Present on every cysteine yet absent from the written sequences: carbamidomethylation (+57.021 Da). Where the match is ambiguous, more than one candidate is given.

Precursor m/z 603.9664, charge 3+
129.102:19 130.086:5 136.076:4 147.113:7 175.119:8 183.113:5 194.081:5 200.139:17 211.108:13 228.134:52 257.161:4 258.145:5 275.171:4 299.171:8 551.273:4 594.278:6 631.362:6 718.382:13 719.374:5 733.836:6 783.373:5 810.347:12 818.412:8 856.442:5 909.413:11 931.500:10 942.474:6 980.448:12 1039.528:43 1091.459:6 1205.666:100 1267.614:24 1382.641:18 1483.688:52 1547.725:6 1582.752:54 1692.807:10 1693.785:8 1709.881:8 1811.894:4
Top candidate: VQVTDGGNPSHSGTANIR
Confidence in the match: 99%
PTMs: none
Elemental formula: C73H120N26O28
Mass error: +0.5 ppm
Cleavages seen: 8 of 17
Measured neutral mass: 1808.877 Da
Cleavage: one end was not made by the enzyme
Fragment ions: y16 1582.752, y15 1483.688, b2 228.134, y10 1039.528, y13 1267.614, y14 1382.641, a2 200.139, y7 718.382, b2-NH3 211.108, y17-H2O 1692.807, y1 175.119, internal-ANI 299.171, y17-NH3 1693.785, y15-NH3++ 733.836, y9 942.474, y16-NH3++ 783.373

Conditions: The sample was taken from Nematostella vectensis. The proteins underwent trypsin digestion. Spectra were acquired on Q Exactive. Note that fragments of known charge are reported as if singly charged.